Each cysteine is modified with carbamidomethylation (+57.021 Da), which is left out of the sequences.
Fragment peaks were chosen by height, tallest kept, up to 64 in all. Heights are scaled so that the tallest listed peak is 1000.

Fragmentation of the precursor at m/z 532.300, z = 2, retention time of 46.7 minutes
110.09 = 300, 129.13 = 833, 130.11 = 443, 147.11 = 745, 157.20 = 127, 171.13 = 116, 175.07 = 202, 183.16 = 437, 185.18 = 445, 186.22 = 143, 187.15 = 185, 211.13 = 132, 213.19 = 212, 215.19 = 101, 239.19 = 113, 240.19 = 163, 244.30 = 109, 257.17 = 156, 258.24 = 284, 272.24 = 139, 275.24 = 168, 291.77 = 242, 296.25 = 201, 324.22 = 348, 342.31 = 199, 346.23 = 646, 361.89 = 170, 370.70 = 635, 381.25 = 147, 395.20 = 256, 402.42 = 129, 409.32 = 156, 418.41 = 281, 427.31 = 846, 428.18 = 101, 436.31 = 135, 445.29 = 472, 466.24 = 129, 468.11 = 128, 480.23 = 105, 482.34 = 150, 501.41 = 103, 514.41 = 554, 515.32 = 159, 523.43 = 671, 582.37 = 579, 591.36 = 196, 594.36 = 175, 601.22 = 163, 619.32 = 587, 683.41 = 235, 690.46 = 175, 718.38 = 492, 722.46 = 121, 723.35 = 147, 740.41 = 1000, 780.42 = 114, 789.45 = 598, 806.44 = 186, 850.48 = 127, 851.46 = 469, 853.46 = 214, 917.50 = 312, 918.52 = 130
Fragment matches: 147.11 y1 +K | 275.24 y2 +Q | 346.23 y3 +A | 445.29 y4 +V | 582.37 y5 +H | 291.77 y5 2+ | 683.41 y6 +T | 342.31 y6 2+ | 740.41 y7 +G | 370.70 y7 2+ | 853.46 y8 +L | 211.13 b2 +[-17.0265]-QV | 324.22 b3 +L | 381.25 b4 +G | 482.34 b5 +T | 619.32 b6 +H | 718.38 b7 +V | 789.45 b8 +A | 917.50 b9 +Q | 129.13 y1-H2O | 257.17 y2-H2O | 722.46 y7-H2O | 723.35 y7-NH3 | 183.16 a2 | 296.25 a3 | 591.36 a6 | 690.46 a7 | 427.31 y4-H2O or y8 2+ | 523.43 parent-H2O 2+ | 110.09 immonium H | 918.52 b9 M+1
Plausible peptides:
* [-17.0265]-QVLGTHVAQK: confident
Bond coverage: 8 of 9 | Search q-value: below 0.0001 | Neutral mass: 1062.585 Da

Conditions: This sample is of Salmonella phage SPN3US origin. Experimental condition: material: cells; medium: M9CA medium with glucose. The protease used was trypsin. Instrument used: Orbitrap Fusion Lumos. Expect fragment mass errors of up to 0.5 m/z.